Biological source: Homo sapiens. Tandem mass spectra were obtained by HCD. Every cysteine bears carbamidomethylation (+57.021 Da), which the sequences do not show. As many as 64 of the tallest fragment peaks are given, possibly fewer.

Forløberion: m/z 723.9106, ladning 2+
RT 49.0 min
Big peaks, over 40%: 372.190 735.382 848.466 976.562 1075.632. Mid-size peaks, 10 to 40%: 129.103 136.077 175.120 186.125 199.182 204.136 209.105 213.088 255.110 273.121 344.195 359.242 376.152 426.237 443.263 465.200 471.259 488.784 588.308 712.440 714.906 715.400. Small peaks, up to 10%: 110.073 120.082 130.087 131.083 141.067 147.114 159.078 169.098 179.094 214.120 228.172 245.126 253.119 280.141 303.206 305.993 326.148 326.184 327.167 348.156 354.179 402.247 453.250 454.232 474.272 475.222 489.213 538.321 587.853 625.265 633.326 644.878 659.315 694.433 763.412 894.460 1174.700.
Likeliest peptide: GTNVVKLFNDAIR
Confidence: secure
Formula: C64H107N19O19
Calculated mass: 1445.7991 Da
Precursor error: +5.2 ppm
Cleavages seen: 10 of 12
Precursor neutral mass: 1445.807 Da
Annotation: F immonium (120.082), a2 (131.083), b2-H2O (141.067), b2 (159.078), y1 (175.120), internal NV-CO (186.125), internal NV (214.120), internal VK (228.172), a3 (245.126), b3-H2O (255.110), b3 (273.121), a4 (344.195), b4-H2O (354.179), y3 (359.242), b4 (372.190), a5 (443.263), b5-H2O (453.250), b5-NH3 (454.232), b5 (471.259), y4 (474.272), y8 2+ (488.784), y9 2+ (538.321), y10 2+ (587.853), y5 (588.308), y11 2+ (644.878), b7-H2O (694.433), b7 (712.440), prec-H2O 2+ (714.906), prec-NH3 2+ (715.400), y6 (735.382), y7 (848.466), y8 (976.562), y9 (1075.632), y10 (1174.700)